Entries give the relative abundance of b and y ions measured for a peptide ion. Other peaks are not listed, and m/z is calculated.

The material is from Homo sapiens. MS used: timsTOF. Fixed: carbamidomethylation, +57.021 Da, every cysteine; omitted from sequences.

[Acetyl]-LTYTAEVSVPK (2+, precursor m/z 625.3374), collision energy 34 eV
244.166   39.4 [y2];
257.150   56.5 [b2];
420.213   58.2 [b3];
430.266   59.8 [y4];
521.261   59.8 [b4];
592.298   69.7 [b5];
658.377   66.4 [y6];
721.340   40.2 [b6];
729.414   74.6 [y7];
820.409   32.0 [b7];
830.462   100.0 [y8];
907.441   61.5 [b8];
993.525   26.2 [y9];
1094.573   33.6 [y10]

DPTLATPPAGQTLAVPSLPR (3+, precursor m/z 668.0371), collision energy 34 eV
599.304   19.3 [b6];
653.878   24.0 [y13++];
668.409   7.5 [y6];
696.356   37.4 [b7];
702.404   100.0 [y14++];
739.446   11.3 [y7];
921.468   15.2 [b10];
1263.658   24.2 [b13];
1403.801   16.5 [y14]

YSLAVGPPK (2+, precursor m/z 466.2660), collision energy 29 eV
244.166   25.7 [y2];
341.218   100.0 [y3];
398.240   37.4 [y4];
497.308   44.4 [y5];
534.292   43.3 [b5];
568.345   49.2 [y6];
681.429   33.2 [y7];
688.366   38.5 [b7];
768.461   60.4 [y8]

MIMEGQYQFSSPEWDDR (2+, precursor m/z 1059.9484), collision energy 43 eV
405.173   77.9 [y3];
505.215   100.0 [b4];
591.252   79.5 [y4];
690.295   49.2 [b6];
817.348   45.9 [y6];
981.417   22.9 [b8];
991.412   27.1 [y8];
1128.485   32.0 [b9];
1138.480   26.2 [y9];
1215.517   38.5 [b10];
1429.602   35.3 [y11]

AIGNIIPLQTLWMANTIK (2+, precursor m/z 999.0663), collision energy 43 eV
356.193   74.2 [b4];
469.277   100.0 [b5];
546.325   45.6 [y5];
582.361   62.6 [b6];
677.365   36.7 [y6];
792.498   46.9 [b8];
863.444   42.2 [y7];
1021.604   48.3 [b10];
1077.576   74.2 [y9];
1134.688   32.6 [b11];
1415.771   38.1 [y12];
1528.856   23.8 [y13]

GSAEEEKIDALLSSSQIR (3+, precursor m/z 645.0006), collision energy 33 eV
288.203   10.9 [y2];
345.140   6.6 [b4];
395.725   18.3 [y7++];
474.183   13.6 [b5];
480.219   34.4 [b9++];
503.294   10.6 [y4];
515.738   19.0 [b10++];
572.280   15.3 [b11++];
590.326   30.2 [y5];
603.226   7.1 [b6];
665.888   10.9 [y12++];
672.338   11.9 [b13++];
677.358   100.0 [y6];
790.442   42.7 [y7];
794.931   6.2 [y14++];
844.405   17.5 [b8];
859.452   23.2 [y15++];
894.971   23.0 [y16++];
903.526   6.9 [y8];
959.432   17.0 [b9];
974.563   12.6 [y9];
1030.469   12.8 [b10];
1089.590   9.7 [y10];
1143.553   14.0 [b11]

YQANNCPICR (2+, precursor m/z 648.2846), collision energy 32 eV
292.129   56.1 [b2];
335.150   81.1 [y2];
363.166   33.9 [b3];
448.234   45.0 [y3];
477.209   55.0 [b4];
545.286   100.0 [y4];
591.252   19.4 [b5];
705.317   21.7 [y5];
751.283   16.1 [b6];
819.360   33.3 [y6];
933.403   50.5 [y7];
961.420   18.3 [b8];
1004.440   68.3 [y8];
1121.450   13.3 [b9];
1132.499   38.3 [y9]

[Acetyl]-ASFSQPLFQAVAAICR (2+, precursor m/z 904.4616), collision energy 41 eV
335.150   53.6 [y2];
348.155   37.0 [b3];
435.187   87.6 [b4];
448.234   14.2 [y3];
519.271   34.0 [y4];
563.246   44.3 [b5];
590.308   45.5 [y5];
660.299   22.9 [b6];
689.376   35.8 [y6];
760.413   7.8 [y7];
773.383   27.7 [b7];
888.472   56.0 [y8];
920.451   25.6 [b8];
1035.540   15.1 [y9];
1048.510   13.9 [b9];
1119.547   17.5 [b10];
1148.625   18.4 [y10];
1218.615   9.6 [b11];
1245.677   100.0 [y11];
1289.652   13.9 [b12];
1360.690   17.5 [b13];
1373.736   19.9 [y12];
1460.768   12.6 [y13];
1607.836   11.1 [y14]

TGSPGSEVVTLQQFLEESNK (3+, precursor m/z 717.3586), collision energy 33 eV
261.156   35.8 [y2];
477.230   78.9 [y4];
606.273   75.2 [y5];
668.841   77.1 [y11++];
718.375   100.0 [y12++];
719.357   31.2 [y6];
814.394   76.1 [b9];
866.425   100.0 [y7];
915.442   80.7 [b10];
952.984   64.2 [y17++];
994.484   86.2 [y8];
996.500   58.7 [y18++];
1028.526   22.0 [b11];
1122.543   38.5 [y9];
1235.627   30.3 [y10]

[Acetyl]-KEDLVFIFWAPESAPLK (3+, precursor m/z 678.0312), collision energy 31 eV
357.250   77.1 [y3];
371.211   56.4 [y7++];
406.729   56.4 [y8++];
428.287   53.6 [y4];
499.769   55.7 [y9++];
515.319   60.7 [y5];
627.335   42.1 [b5];
644.361   47.9 [y6];
741.414   80.7 [y7];
774.403   52.1 [b6];
802.903   64.3 [b13++];
812.451   100.0 [y8];
887.487   25.0 [b7];
998.531   40.0 [y9];
1034.556   65.0 [b8];
1145.599   82.9 [y10];
1220.635   25.0 [b9];
1291.672   39.3 [b10]

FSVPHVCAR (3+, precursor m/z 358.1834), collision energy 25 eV
321.661   100.0 [y5++];
334.182   68.5 [b6++];
370.187   33.9 [y6++];
406.187   51.5 [y3];
505.255   97.0 [y4];
642.314   29.1 [y5];
739.367   47.9 [y6]

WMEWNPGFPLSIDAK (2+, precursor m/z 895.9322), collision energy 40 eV
318.127   39.4 [b2];
333.177   21.5 [y3];
446.261   27.2 [y4];
447.170   32.9 [b3];
533.293   26.4 [y5];
633.249   26.4 [b4];
646.377   33.3 [y6];
743.430   70.8 [y7];
747.292   57.3 [b5];
844.345   28.1 [b6];
890.498   28.1 [y8];
947.520   16.3 [y9];
1044.572   100.0 [y10];
1048.435   56.9 [b8];
1158.615   28.9 [y11];
1258.571   17.9 [b10];
1344.695   21.5 [y12];
1473.737   27.2 [y13]